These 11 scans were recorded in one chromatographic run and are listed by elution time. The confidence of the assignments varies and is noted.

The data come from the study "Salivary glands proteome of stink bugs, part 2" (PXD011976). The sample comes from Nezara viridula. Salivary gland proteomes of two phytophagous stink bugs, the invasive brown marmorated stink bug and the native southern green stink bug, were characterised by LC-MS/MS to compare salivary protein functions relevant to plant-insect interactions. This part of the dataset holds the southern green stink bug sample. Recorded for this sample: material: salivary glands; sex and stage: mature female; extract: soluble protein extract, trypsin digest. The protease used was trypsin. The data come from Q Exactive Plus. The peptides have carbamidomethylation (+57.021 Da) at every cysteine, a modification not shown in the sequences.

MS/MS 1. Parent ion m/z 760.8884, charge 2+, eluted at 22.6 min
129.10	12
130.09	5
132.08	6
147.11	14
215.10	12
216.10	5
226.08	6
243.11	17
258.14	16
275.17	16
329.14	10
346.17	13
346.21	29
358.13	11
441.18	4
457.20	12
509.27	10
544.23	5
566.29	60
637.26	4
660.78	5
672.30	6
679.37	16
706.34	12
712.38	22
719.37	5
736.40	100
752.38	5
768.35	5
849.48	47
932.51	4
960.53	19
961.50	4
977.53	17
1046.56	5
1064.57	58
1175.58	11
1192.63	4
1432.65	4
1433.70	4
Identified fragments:
129.10,y1-H2O
130.09,y1-NH3
147.11,y1
215.10,b2
216.10,QS internal
243.11,NQ internal
258.14,y2-NH3
275.17,y2
329.14,b3
346.21,y3
358.13,N(deam)NQ internal
457.20,b4
509.27,y4
544.23,b5
566.29,y5
672.30,b6
679.37,y6
719.37,y7-NH3
736.40,y7
752.38,prec-NH3++
768.35,b7-NH3
849.48,y8
977.53,y9
1046.56,y10-H2O
1064.57,y10
1192.63,y11
Leading candidate: VN(deam)NQSQIGIGYAQK, 98%
Formula: C65H105N19O23
Theoretical neutral mass: 1519.7631 Da
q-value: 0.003

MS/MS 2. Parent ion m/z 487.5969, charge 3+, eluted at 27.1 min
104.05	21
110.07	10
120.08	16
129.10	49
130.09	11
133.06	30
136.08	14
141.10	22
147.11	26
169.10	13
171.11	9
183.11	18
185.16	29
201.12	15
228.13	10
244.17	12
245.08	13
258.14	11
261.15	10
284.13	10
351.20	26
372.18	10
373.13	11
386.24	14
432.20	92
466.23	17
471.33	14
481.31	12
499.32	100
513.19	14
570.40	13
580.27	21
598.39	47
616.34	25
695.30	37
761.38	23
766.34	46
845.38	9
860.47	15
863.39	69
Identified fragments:
120.08,Imm-F
129.10,y1-H2O
130.09,y1-NH3
141.10,PA-CO internal
147.11,y1
169.10,PA internal
171.11,IG internal
183.11,SI-H2O internal
201.12,SI internal
258.14,SIG internal
284.13,PAD internal
351.20,y3
386.24,b4
432.20,y8++
466.23,y4
471.33,a5
481.31,b5-H2O
499.32,b5
513.19,PADNN(deam) internal
570.40,a6
580.27,y5
598.39,b6
695.30,y6
766.34,y7
845.38,y8-H2O
863.39,y8
Leading candidate: KSIGIVPADNN(deam)GFK, 98%
Formula: C65H105N17O21
Theoretical neutral mass: 1459.7671 Da
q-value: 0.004

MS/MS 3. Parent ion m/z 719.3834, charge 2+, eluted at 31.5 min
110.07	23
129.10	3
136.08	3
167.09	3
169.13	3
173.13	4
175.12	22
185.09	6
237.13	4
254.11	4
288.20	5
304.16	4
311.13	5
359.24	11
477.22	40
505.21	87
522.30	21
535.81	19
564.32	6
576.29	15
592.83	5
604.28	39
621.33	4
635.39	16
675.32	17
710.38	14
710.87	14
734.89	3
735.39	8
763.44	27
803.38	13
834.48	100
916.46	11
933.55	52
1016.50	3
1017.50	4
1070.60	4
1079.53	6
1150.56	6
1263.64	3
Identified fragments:
110.07,Imm-H
136.08,Imm-Y
175.12,y1
237.13,HV internal
254.11,b3
288.20,y2
311.13,b4
359.24,y3
477.22,a6
505.21,b6
522.30,y4
535.81,y9++
564.32,y10++
576.29,a7
592.83,y11++
604.28,b7
621.33,y12++
635.39,y5
675.32,b8
710.38,prec-H2O++
710.87,prec-NH3++
763.44,y6
803.38,b9
834.48,y7
916.46,b10
933.55,y8
1070.60,y9
1079.53,b11
1150.56,b12
1263.64,b13
Leading candidate: VN(-nh3)GGGHVAQIYAIR, 75%

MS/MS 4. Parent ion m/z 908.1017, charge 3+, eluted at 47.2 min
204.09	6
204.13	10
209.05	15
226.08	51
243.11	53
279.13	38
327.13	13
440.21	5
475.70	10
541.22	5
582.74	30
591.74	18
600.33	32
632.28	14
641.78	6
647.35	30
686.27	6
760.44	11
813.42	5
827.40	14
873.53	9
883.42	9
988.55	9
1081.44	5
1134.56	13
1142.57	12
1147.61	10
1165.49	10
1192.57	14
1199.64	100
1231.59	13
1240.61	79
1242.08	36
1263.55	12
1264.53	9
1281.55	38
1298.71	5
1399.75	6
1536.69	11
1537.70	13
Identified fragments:
204.13,y2
226.08,b2-NH3
243.11,b2
327.13,PND internal
440.21,PNDL internal
600.33,y11++
647.35,y6
760.44,y7
827.40,y23+++
873.53,y8
988.55,y9
1134.56,y21++
1199.64,y11
1231.59,y23-H2O++
1240.61,y23++
1298.71,y12
1399.75,y13
Leading candidate: NQPN(deam)GGQQTHEMTVPNDLIGCIIGK, 90%
Formula: C113H184N34O40S2
Theoretical neutral mass: 2721.2850 Da

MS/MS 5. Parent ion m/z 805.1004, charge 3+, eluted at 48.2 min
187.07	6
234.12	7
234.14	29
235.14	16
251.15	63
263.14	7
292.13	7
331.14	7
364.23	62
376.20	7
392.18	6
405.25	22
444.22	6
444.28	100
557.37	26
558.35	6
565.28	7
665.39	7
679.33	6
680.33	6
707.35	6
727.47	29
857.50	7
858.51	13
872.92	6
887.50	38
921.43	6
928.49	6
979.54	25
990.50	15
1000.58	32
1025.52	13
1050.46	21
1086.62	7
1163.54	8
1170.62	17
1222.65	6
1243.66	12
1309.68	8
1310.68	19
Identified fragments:
234.14,y2
251.15,b2
331.14,LCG internal
364.23,b3
405.25,IPPP internal
444.22,LCGI internal
444.28,y4
557.37,y5
707.35,b12++
727.47,y7
887.50,y8
1000.58,y9
1025.52,y18++
1170.62,b10
1243.66,y11
Leading candidate: IHIPPPLCNQNELCGILPLSK, 90%
Formula: C107H177N29O30S2
Theoretical neutral mass: 2412.2658 Da
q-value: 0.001

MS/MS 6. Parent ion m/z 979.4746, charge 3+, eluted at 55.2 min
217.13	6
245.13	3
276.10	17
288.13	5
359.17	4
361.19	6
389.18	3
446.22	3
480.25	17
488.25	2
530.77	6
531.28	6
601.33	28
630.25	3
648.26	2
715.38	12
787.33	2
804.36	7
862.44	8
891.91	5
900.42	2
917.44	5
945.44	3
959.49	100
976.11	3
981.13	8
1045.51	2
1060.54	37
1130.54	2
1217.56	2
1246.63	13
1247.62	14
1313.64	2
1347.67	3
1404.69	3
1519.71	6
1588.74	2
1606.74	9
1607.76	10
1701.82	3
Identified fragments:
217.13,PF-CO internal
245.13,PF internal
276.10,b3
288.13,TW internal
359.17,PFN internal
361.19,a4
389.18,b4
480.25,y8++
530.77,y9++
531.28,y9++ 13C
601.33,y5
715.38,y6
787.33,b8-NH3
804.36,b8
862.44,y7
900.42,b9-NH3
917.44,b9
959.49,y8
1045.51,b10
1060.54,y9
1217.56,b12
1246.63,y10
1247.62,y10 13C
1313.64,b13-NH3
1347.67,y11
1404.69,y12
1519.71,y13
1588.74,y14-H2O
1606.74,y14
1701.82,y15-H2O
Leading candidate: SGMITANELQTALSN(deam)GTWTPFNPETVR, 90%
Formula: C127H198N34O44S
Theoretical neutral mass: 2935.4022 Da

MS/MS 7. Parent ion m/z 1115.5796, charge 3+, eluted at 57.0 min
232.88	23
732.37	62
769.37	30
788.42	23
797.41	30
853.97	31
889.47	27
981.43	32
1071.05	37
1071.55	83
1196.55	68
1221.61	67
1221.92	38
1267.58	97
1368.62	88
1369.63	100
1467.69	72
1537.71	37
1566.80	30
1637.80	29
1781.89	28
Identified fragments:
732.37,b13-NH3++
788.42,b14-H2O++
797.41,b14++
853.97,b15++
889.47,b16++
1196.55,y11
1267.58,y12
1368.62,y13
1369.63,y13 13C
1467.69,y14
1566.80,y15
1637.80,y16
Leading candidate: QIVHQYISNPNSVILAVVTANTDMATSESLK selected as M+1, 60%

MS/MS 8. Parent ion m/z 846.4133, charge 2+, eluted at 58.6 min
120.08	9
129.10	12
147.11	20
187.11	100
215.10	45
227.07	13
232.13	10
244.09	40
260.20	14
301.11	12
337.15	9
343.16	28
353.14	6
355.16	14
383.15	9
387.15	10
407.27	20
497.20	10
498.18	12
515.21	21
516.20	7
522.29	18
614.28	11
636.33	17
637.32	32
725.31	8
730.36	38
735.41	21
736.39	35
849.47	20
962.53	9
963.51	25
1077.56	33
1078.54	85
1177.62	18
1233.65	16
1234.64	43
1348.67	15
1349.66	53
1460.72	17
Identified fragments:
120.08,Imm-F
129.10,y1-H2O
147.11,y1
187.11,a2
215.10,b2
244.09,QD internal
260.20,y2
301.11,QDG internal
343.16,b3
387.15,DGVD internal
407.27,y3
497.20,b5-H2O
498.18,b5-NH3
515.21,b5
522.29,y4
614.28,b6
637.32,y5
730.36,y13-H2O++
736.39,y6
849.47,y7
963.51,y8
1078.54,y9
1177.62,y10
1234.64,y11
1349.66,y12
Leading candidate: DVQDGVDNLVN(deam)DFLK, 90%; DVQDGVDN(deam)LVNDFLK, 5%
Formula: C73H114N18O28
Theoretical neutral mass: 1690.8050 Da
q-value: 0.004

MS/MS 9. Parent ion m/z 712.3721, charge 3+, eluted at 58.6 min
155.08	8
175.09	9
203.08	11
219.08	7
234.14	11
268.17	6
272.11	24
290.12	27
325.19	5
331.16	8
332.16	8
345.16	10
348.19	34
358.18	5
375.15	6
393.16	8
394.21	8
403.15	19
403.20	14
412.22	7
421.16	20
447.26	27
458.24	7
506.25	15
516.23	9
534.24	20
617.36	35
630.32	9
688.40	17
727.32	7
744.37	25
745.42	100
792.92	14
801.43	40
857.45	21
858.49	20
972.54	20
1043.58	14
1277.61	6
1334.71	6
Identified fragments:
155.08,PG internal
175.09,a2
203.08,b2
219.08,SM internal
234.14,y2
268.17,IPG internal
272.11,b3-H2O
290.12,b3
325.19,PGLG internal
331.16,y3-NH3
332.16,SMI internal
348.19,y3
393.16,a4
403.15,b4-H2O
403.20,ASMI internal
412.22,PGLGS internal
421.16,b4
447.26,y4
506.25,a5
516.23,b5-H2O
534.24,b5
617.36,y6
688.40,y7
745.42,y8
792.92,y17-NH3++
801.43,y17++
858.49,y9
972.54,y10
1043.58,y11
1277.61,b13
1334.71,y14
Leading candidate: MASMIPGLGSFANLGAGIVNSK, 99%
Formula: C93H155N25O28S2
Theoretical neutral mass: 2134.0915 Da
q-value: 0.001

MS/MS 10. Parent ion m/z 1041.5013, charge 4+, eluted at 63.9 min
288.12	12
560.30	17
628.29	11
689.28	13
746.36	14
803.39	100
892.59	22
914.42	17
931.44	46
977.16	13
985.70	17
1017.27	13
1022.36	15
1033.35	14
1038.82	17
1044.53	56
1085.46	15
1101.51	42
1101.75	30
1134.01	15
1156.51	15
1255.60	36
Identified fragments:
288.12,b3
560.30,y5
689.28,b7
746.36,y7
803.39,y8
914.42,y9-NH3
931.44,y9
1044.53,y10
1085.46,b11
1156.51,b12
1255.60,b13
Leading candidate: TDAATNDPEGIAVLGTLYCEATANSNLEQVLQGAN(deam)GEQVK, 85%
Formula: C174H280N48O68S
Theoretical neutral mass: 4161.9648 Da
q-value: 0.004

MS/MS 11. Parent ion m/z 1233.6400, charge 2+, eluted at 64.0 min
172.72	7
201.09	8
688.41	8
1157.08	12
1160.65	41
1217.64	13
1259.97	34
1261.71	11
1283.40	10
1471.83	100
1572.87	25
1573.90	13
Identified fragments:
201.09,b2
1160.65,y10
1261.71,y11
1471.83,y13
1572.87,y14
Leading candidate: AELATEDYTPLTPVMEGFVILR selected as M+1, 60%